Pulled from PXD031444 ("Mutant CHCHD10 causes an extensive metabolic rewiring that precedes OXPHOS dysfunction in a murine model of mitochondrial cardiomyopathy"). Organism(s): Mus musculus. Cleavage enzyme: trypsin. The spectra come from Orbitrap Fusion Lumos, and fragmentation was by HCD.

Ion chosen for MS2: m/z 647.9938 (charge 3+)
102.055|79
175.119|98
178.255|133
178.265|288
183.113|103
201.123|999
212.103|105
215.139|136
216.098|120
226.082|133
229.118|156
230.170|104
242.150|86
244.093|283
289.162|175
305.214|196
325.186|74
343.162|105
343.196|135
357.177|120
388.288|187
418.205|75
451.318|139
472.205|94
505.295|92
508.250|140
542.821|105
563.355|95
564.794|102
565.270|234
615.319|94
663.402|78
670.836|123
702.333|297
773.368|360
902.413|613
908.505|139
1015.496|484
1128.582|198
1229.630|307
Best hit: DLNELQTLIEAHFENR [near certain]
PTMs: none
Formula: C84H132N24O29
Calculated mass: 1940.9592 Da
Explained intensity: 77%
Species: Mus musculus
Precursor neutral mass: 1940.960 Da
Stretches of unproven order: D1-L2, L5-Q6
Annotation:
102.055|79 imm E
175.119|98 y1
178.255|133 unassigned
178.265|288 unassigned
183.113|103 unassigned
201.123|999 a2
212.103|105 unassigned
215.139|136 int TL
216.098|120 int NE-CO
226.082|133 int NE-H2O
229.118|156 b2
230.170|104 unassigned
242.150|86 int LQ
244.093|283 int NE
289.162|175 y2
305.214|196 unassigned
325.186|74 int LQT-H2O
343.162|105 b3
343.196|135 int LQT
357.177|120 int LNE
388.288|187 unassigned
418.205|75 y3
451.318|139 unassigned
472.205|94 b4
505.295|92 unassigned
508.250|140 y8++
542.821|105 unassigned
563.355|95 unassigned
564.794|102 y9++
565.270|234 y4
615.319|94 y10++
663.402|78 unassigned
670.836|123 y11-NH3++
702.333|297 y5
773.368|360 y6
902.413|613 y7
908.505|139 unassigned
1015.496|484 y8
1128.582|198 y9
1229.630|307 y10